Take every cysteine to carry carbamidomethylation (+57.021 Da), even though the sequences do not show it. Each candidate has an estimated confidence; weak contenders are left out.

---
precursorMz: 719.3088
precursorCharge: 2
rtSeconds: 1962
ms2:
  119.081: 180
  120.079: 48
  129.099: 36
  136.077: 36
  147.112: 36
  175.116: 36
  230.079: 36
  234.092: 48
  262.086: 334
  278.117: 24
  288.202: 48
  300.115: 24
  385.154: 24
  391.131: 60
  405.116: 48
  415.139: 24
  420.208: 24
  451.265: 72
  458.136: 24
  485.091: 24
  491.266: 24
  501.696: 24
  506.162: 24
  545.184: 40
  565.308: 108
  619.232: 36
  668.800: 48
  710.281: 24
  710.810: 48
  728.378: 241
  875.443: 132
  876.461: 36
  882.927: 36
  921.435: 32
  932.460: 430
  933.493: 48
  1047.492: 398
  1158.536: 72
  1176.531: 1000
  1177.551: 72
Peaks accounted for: y1 +R 175.116 | y2 +L 288.202 | y3 +Y 451.265 | y4 +N 565.308 | y5 +Y 728.378 | y6 +F 875.443 | y7 +G 932.460 | y8 +D 1047.492 | y9 +E 1176.531 | b2 +TC 262.086 | b3 +E 391.131 | b4 +D 506.162 | y9-H2O 1158.536 | a2 234.092 | F immonium 120.079 | Y immonium 136.077
Proposed peptide: TCEDGFYNYLR
ID confidence: 99%
Mods: only the fixed ones | Molecular formula: C63H88N16O21S | Theoretical neutral mass: 1436.6031 Da | Bond coverage: 9 of 10 | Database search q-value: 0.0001 | Protein: Nicotinate phosphoribosyltransferase (CEY00_Acc10318, A0A2R6R5J2) | Observed mass: 1436.603 Da | Residues the ladder does not order: T1-C2

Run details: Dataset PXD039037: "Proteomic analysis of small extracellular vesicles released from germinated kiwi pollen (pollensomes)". Sampled organism(s): Actinidia chinensis. Sample details: material: extracellular vesicles from pollen; treatment: germinated pollen; medium: germination medium (10% sucrose, boric acid, calcium nitrate). Proteins were cut into peptides with trypsin. The instrument in this experiment was TripleTOF 6600.